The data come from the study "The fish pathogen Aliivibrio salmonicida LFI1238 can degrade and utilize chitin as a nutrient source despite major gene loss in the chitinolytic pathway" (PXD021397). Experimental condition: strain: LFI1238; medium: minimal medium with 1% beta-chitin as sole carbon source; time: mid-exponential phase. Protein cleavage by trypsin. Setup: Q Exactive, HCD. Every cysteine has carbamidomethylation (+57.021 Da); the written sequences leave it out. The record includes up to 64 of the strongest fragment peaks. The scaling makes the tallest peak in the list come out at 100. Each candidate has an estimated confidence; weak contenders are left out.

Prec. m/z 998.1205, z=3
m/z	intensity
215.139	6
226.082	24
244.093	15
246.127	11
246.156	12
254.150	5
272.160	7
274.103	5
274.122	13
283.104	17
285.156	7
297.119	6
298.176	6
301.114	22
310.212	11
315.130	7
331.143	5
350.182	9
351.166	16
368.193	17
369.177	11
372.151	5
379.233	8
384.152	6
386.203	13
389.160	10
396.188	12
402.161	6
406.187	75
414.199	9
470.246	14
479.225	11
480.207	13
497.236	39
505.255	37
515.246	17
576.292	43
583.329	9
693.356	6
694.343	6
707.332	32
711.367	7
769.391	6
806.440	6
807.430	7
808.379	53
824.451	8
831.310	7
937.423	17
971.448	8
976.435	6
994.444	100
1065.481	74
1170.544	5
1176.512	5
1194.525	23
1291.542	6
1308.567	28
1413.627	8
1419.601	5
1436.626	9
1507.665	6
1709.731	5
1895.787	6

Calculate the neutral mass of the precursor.
2991.340 Da. Working: subtract the proton mass 1.00728 from the m/z, then multiply by 3.

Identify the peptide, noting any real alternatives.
{"ENGLTPVLCIGESDAQNEAGETMAVCAR": 0.99}

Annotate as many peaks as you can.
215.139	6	LT internal
226.082	24	b2-H2O
244.093	15	b2
246.127	11	LC-CO internal
246.156	12	y2
254.150	5	GLT-H2O internal
272.160	7	GLT internal
274.103	5	GES internal
274.122	13	LC internal
283.104	17	b3-H2O
285.156	7	NGL internal
297.119	6	unassigned
298.176	6	TPV internal
301.114	22	b3
310.212	11	PVL internal
315.130	7	DAQ internal
331.143	5	CIG internal
350.182	9	unassigned
351.166	16	unassigned
368.193	17	unassigned
369.177	11	unassigned
372.151	5	QNE internal
379.233	8	unassigned
384.152	6	unassigned
386.203	13	a4
389.160	10	y3-NH3
396.188	12	b4-H2O
402.161	6	SDAQ internal
406.187	75	y3
414.199	9	b4
470.246	14	PVLC internal
479.225	11	unassigned
480.207	13	unassigned
497.236	39	b5-H2O
505.255	37	y4
515.246	17	b5
576.292	43	y5
583.329	9	PVLCI internal
693.356	6	b7-H2O
694.343	6	b7-NH3
707.332	32	y6
711.367	7	b7
769.391	6	unassigned
806.440	6	b8-H2O
807.430	7	b8-NH3
808.379	53	y7
824.451	8	b8
831.310	7	unassigned
937.423	17	y8
971.448	8	unassigned
976.435	6	y9-H2O
994.444	100	y9
1065.481	74	y10
1170.544	5	unassigned
1176.512	5	y11-H2O
1194.525	23	y11
1291.542	6	y12-NH3
1308.567	28	y12
1413.627	8	unassigned
1419.601	5	y13-NH3
1436.626	9	y13
1507.665	6	y14
1709.731	5	y16
1895.787	6	y18

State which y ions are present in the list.
y2, y3, y4, y5, y6, y7, y8, y9, y10, y11, y12, y13, y14, y16 and y18.

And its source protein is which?
Triosephosphate isomerase (tpiA, B6EPI8), residues 120 to 147.

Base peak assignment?
At m/z 994.444: y9, corresponding to the last 9 residues (GETMAVCAR), charge 1+.

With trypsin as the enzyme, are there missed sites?
Missed cleavages: none.